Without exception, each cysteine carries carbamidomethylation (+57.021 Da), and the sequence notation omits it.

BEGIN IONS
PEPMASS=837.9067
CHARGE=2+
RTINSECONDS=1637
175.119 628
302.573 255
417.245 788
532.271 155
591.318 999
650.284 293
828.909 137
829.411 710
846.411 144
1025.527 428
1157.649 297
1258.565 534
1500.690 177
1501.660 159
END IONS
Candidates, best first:
  SYQDRPVPAEDLER (probable)
Mods: none
Chemical formula: C71H111N21O26
Calculated mass: 1673.8009 Da
Mass error: -1.2 ppm
Cleavages seen: 6 of 13
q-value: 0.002
Source protein: NADH dehydrogenase/NAD(P)H nitroreductase (FRAAL2428, Q0RN18)
Location: 15-28
Organism: Frankia alni
Fragment ions: 175.119 y1, 417.245 y3, 532.271 y4, 591.318 y10 2+, 650.284 b5, 828.909 parent-H2O 2+, 829.411 y7, 846.411 b7, 1025.527 y9, 1258.565 b11, 1500.690 b13

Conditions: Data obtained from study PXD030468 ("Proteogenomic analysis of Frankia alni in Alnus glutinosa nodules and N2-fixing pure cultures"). The sample analysed here came from Frankia alni. Pellets lysed in LDS buffer with bead-beating, short SDS-PAGE, single-band in-gel reduction, iodoacetamide alkylation and trypsin digestion. NanoLC C18 60 min gradient on a Q Exactive HF, Top20 data-dependent acquisition, spectral counting. The peptides come from proteins digested with trypsin. Data acquired on Q Exactive HF.